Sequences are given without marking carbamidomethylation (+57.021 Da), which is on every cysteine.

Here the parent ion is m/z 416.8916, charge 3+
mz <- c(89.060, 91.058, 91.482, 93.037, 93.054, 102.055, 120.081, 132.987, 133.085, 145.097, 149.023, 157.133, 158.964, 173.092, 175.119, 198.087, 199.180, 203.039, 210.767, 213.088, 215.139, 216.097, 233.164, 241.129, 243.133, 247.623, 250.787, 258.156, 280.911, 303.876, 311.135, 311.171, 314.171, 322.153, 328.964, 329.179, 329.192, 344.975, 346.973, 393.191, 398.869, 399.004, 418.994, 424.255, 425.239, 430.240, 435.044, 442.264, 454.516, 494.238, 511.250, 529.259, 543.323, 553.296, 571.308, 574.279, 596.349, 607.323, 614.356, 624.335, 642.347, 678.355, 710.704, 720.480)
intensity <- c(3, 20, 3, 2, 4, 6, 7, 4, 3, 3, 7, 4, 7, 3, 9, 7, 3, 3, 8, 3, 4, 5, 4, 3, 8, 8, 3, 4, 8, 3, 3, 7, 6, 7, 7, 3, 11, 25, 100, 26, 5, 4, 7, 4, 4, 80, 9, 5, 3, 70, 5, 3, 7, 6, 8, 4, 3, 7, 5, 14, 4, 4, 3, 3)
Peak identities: 175.119: y1 +R, 322.153: y2 +M[Oxidation], 393.191: y3 +A, 494.238: y4 +T, 247.623: y4^2, 607.323: y5 +I, 678.355: y6 +A, 216.097: b2 +QS, 329.179: b3 +I, 442.264: b4 +I, 571.308: b5 +E, 642.347: b6 +A, 258.156: y2-CH4SO, 329.192: y3-CH4SO, 430.240: y4-CH4SO, 543.323: y5-CH4SO, 198.087: b2-H2O, 311.171: b3-H2O, 424.255: b4-H2O, 425.239: b4-NH3, 553.296: b5-H2O, 624.335: b6-H2O, 614.356: a6, 314.171: internal IEA, 102.055: Imm-E
Proposed peptides:
  QSIIEAITAM[Oxidation]R - 99%
PTMs: oxidation on M10 | Monoisotopic mass: 1247.6544 Da | Intensity explained: 51% | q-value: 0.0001 | Source protein: DUF1512 domain-containing protein (NCAV_1076, A0A2K5ARH6) | Residues: 347-357

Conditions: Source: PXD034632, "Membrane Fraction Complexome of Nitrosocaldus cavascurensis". The analysed material came from Candidatus Nitrosocaldus cavascurensis. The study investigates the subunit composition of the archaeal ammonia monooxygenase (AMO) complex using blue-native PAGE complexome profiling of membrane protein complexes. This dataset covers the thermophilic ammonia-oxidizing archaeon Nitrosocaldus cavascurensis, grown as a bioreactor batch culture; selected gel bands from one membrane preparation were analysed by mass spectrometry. Experimental condition: material: cell membrane fraction; medium: freshwater medium with 1 mM ammonium chloride and 1 mM pyruvate; setting: bioreactor batch culture at 68 °C, pH 7.0; extract: n-dodecyl-beta-D-maltoside solubilized membrane proteins, blue-native PAGE gel bands. Protease for the digest: trypsin. The peptides were measured on Q Exactive HF. Peaks come from MaxQuant's processed lists, in which most multiply charged fragments are given as 1+.